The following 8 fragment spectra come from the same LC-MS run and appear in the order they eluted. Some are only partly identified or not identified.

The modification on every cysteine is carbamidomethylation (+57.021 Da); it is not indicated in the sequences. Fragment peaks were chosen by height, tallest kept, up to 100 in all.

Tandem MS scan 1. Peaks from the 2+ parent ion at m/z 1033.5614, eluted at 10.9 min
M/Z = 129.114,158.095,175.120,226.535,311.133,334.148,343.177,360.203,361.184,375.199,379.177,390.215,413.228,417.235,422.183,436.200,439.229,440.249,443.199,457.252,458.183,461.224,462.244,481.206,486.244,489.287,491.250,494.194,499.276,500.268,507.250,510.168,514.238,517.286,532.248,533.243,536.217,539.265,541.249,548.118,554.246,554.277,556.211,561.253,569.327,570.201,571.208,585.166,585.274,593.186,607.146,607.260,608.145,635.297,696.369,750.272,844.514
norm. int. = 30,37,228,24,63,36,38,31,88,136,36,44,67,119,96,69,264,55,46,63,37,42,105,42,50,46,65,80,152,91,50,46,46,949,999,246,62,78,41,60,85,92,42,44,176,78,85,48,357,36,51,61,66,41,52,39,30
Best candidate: no confident match
Neutral mass: 2065.108 Da

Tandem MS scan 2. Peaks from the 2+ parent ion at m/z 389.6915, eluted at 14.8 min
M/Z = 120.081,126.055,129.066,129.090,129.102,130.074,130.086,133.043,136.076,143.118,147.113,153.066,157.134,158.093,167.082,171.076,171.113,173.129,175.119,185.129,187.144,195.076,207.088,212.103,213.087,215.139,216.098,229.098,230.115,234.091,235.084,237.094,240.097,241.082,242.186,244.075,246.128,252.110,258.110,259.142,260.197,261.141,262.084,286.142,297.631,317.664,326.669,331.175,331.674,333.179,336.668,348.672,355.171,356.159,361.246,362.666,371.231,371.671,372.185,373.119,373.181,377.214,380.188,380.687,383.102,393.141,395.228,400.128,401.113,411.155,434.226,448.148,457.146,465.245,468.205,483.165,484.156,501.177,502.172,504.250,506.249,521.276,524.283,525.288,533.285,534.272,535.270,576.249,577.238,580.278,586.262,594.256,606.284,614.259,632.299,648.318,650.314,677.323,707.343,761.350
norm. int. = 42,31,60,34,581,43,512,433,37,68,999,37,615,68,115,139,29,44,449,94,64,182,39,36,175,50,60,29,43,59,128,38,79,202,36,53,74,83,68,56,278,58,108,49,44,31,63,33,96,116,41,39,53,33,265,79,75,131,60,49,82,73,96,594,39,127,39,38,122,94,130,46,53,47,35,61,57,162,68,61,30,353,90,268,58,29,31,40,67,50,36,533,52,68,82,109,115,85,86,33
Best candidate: ALCTGEK - 75% or something else - 25%
Neutral mass: 777.368 Da
Assigned peaks:
ion	m/z
y1	147.113
a2	157.134
precursor-H2O(2+)	380.687
y1-H2O	129.102
y5	594.256
y1-NH3	130.086
immonium C(cam)	133.043
y4	434.226
y3	333.179
b2	185.129
y6	707.343
b6-H2O	614.259
y5-NH3	577.238
internal-CTGE	448.148
y5(2+)	297.631
y5-H2O	576.249

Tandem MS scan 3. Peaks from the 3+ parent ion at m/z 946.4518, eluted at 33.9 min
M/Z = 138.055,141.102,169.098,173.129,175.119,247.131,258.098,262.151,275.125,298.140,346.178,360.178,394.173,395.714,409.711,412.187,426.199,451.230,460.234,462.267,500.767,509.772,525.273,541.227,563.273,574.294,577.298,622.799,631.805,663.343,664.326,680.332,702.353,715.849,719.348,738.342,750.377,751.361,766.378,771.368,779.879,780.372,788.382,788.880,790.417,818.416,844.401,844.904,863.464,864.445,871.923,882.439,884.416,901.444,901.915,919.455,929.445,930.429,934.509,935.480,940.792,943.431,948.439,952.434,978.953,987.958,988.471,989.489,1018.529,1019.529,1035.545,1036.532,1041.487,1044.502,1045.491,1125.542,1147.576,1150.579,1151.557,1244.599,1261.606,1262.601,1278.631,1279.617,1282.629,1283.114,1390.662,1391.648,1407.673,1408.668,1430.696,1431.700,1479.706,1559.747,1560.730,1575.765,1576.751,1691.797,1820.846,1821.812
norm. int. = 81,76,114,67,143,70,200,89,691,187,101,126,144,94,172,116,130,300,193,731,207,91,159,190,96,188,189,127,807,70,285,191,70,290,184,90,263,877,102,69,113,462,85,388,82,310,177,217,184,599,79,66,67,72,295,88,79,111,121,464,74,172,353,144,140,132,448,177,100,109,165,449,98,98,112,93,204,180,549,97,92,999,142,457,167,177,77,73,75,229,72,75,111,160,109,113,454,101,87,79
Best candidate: unknown
Neutral mass: 2836.334 Da

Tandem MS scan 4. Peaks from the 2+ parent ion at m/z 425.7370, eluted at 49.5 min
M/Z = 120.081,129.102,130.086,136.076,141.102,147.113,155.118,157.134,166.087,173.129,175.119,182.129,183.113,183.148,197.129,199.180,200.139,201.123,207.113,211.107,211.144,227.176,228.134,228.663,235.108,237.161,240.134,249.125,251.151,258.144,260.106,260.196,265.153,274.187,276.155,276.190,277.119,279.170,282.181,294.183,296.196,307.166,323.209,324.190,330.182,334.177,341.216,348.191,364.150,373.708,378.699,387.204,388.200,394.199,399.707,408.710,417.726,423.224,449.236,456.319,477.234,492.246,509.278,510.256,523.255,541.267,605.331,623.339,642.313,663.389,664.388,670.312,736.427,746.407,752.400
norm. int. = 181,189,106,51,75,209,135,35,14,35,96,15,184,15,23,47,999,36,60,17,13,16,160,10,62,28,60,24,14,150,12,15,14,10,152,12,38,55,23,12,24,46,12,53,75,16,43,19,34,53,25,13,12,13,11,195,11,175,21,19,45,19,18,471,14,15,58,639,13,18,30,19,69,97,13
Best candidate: NLLSFEK - 95%
Formula: C39H63N9O12 | Theoretical neutral mass: 849.4596 Da | Precursor error: -0.2 ppm | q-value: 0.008 | Neutral mass: 849.459 Da
Assigned peaks:
ion	m/z
a2	200.139
y5	623.339
y4	510.256
y1	147.113
y1-H2O	129.102
internal-LS-H2O	183.113
immonium F	120.081
y3	423.224
b2	228.134
y2	276.155
y2-H2O	258.144
y1-NH3	130.086
internal-LSF-H2O	330.182
y6	736.427
internal-SF	235.108
internal-SF-CO	207.113
y5-H2O	605.331
b3-NH3	324.190
internal-LL-CO	199.180
internal-LSFE	477.234
b3	341.216
internal-FE	277.119
internal-LS	201.123
internal-LS-CO	173.129
internal-SFE	364.150
internal-FE-CO	249.125
y4-H2O	492.246
internal-LSF	348.191
b2-NH3	211.107
internal-LL	227.176
b3-H2O	323.209

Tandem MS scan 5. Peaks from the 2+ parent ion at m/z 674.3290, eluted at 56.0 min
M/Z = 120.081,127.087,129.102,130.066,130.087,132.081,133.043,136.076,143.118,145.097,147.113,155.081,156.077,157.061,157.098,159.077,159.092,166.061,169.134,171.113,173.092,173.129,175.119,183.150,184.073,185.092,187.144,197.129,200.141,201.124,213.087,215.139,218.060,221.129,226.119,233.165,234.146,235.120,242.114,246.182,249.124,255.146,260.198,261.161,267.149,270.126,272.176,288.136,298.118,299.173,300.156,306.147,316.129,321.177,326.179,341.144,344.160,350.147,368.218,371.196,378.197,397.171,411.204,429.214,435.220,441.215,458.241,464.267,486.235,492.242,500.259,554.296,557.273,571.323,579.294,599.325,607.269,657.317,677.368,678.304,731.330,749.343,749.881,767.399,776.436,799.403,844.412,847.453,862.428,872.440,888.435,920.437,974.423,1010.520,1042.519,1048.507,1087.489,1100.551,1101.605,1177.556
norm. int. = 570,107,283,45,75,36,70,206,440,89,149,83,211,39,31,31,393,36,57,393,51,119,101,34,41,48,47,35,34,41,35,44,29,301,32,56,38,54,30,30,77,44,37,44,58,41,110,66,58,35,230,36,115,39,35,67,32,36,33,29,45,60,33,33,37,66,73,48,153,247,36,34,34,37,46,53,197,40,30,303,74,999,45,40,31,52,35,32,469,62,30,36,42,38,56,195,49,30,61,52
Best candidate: unknown
Neutral mass: 1346.643 Da

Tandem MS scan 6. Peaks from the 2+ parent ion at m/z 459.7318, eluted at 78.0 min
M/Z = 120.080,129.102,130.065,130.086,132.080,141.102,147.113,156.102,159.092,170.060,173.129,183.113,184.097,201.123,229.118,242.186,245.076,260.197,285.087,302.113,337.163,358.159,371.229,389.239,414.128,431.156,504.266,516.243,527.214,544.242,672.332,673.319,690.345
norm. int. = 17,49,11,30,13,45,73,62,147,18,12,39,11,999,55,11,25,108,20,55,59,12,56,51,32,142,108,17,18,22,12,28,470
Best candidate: DIWDELK - 90%
Formula: C42H63N9O14 | Theoretical neutral mass: 917.4494 Da | Precursor error: -0.4 ppm | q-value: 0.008 | Protein match: C1q domain-containing protein (LOC127369262, A0A8C4H1B5) | Protein positions: 33-39 | Species: Dicentrarchus labrax | Neutral mass: 917.449 Da
Assigned peaks:
ion	m/z
a2	201.123
y5	690.345
immonium W	159.092
internal-WDE	431.156
y2	260.197
y4	504.266
y1	147.113
y5-NH3(2+)	337.163
y3-H2O	371.229
internal-WD	302.113
b2	229.118
y3	389.239
y1-H2O	129.102
y1-NH3	130.086
y5-NH3	673.319
internal-DE	245.076
internal-IWDE	544.242
internal-DEL	358.159
y5-H2O	672.332
y2-H2O	242.186

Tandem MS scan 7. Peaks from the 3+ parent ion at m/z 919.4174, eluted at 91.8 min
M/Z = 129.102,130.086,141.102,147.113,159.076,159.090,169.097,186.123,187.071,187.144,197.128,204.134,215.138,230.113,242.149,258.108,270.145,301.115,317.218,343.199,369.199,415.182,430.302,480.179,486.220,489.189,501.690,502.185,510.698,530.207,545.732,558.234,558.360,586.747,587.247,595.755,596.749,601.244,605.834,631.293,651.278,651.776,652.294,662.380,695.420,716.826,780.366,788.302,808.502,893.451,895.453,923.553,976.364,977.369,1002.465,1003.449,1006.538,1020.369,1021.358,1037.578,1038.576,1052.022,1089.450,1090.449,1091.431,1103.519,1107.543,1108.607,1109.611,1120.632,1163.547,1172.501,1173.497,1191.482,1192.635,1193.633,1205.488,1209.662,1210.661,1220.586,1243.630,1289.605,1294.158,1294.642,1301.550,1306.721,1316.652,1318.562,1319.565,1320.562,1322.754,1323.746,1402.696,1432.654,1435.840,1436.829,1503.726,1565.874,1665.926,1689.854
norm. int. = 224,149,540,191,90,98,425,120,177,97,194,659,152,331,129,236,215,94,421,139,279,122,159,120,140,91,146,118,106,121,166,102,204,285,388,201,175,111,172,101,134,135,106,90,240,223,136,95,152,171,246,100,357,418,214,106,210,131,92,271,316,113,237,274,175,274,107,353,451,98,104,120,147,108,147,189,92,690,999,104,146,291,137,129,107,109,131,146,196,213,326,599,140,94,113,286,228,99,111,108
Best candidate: unknown
Neutral mass: 2755.230 Da

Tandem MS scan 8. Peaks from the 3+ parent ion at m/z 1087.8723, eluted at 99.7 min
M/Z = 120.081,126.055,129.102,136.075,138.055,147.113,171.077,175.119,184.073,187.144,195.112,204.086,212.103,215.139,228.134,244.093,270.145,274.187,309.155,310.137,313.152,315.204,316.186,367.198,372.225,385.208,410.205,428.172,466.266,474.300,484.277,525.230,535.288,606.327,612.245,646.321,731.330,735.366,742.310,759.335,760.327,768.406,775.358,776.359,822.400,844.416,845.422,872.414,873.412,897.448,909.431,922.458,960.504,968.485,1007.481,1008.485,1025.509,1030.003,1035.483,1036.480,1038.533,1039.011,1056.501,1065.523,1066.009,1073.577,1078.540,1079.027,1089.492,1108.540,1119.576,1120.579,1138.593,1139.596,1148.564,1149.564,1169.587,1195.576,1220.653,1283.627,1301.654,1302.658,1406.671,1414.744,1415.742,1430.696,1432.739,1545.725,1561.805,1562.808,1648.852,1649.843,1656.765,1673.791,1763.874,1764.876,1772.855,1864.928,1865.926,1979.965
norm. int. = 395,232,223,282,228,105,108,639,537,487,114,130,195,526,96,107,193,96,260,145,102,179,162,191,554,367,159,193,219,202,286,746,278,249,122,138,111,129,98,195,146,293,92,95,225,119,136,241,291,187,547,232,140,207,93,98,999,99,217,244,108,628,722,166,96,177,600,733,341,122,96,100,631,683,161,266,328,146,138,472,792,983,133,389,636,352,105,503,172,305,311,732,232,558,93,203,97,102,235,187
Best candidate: KEIEEFALLFLVFDENESWYLDENIR - 90%
Formula: C152H221N33O47 | Theoretical neutral mass: 3260.5918 Da | Precursor error: +1.0 ppm | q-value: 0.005 | Protein match: Hephaestin (cp, A0A8C4EHH6) | Protein positions: 921-946 | Species: Dicentrarchus labrax | Neutral mass: 3260.595 Da
Assigned peaks:
ion	m/z
b17-NH3(2+)	1025.509
y1	175.119
immonium F	120.081
b23(2+)	1430.696
immonium Y	136.075
y7	922.458
b9	1073.577
y9	1195.576
b8	960.504
y5	646.321
b10	1220.653
y8	1108.540
y12-H2O(2+)	775.358
Apparently also in the isolation window: TLTSVQDFNLFSSEAYGPAK, charge 2, m/z 1088.03; its peaks: y1 147.113, b2 215.139, y3 315.204, b3 316.186, y4 372.225, y5 535.288, y6 606.327, y7 735.366, y8 822.400, y9 909.431, y10 1056.501, y11 1169.587, y12 1283.627, y14 1545.725, y16 1772.855

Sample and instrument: The sample derives from Dicentrarchus labrax. Sample conditions: material: blood serum. Digestion was done with trypsin. Instrument | Orbitrap Exploris 480.